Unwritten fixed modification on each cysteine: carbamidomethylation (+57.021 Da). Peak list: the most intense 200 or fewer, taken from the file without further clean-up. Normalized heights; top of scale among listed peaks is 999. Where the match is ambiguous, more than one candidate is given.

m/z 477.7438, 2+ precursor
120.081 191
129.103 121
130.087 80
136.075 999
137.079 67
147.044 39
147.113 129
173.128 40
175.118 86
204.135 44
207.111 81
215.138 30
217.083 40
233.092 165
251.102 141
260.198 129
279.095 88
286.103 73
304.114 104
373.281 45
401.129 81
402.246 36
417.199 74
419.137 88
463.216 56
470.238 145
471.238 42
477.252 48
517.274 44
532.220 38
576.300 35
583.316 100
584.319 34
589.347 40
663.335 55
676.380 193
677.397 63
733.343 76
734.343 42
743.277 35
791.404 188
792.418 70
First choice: YDSSEILK (confidence 99%)
Modified residues: none
Elemental formula: C42H67N9O16
Calculated monoisotopic mass: 953.4706 Da
Share of listed intensity explained: 58%
Bond coverage: 6 of 7
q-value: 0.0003
Protein match: Ectonucleotide pyrophosphatase/phosphodiesterase family member 1 (Enpp1, Q924C3)
Protein's organism: Rattus norvegicus
Precursor neutral mass: 953.473 Da
Residues the ladder does not order: S4-E5
Fragment annotation: 129.103 (y1-H2O); 130.087 (y1-NH3); 136.075 (immonium Y); 137.079 (immonium Y M+1); 147.113 (y1); 251.102 (a2); 260.198 (y2); 279.095 (b2); 286.103 (internal-SSE-H2O); 304.114 (internal-SSE); 373.281 (y3); 419.137 (internal-DSSE); 589.347 (y5); 676.380 (y6); 791.404 (y7)

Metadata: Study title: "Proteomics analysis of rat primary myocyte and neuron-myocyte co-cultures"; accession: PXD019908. Derived from Rattus norvegicus. The proteins underwent trypsin digestion. What were the spectra measured on? Q Exactive.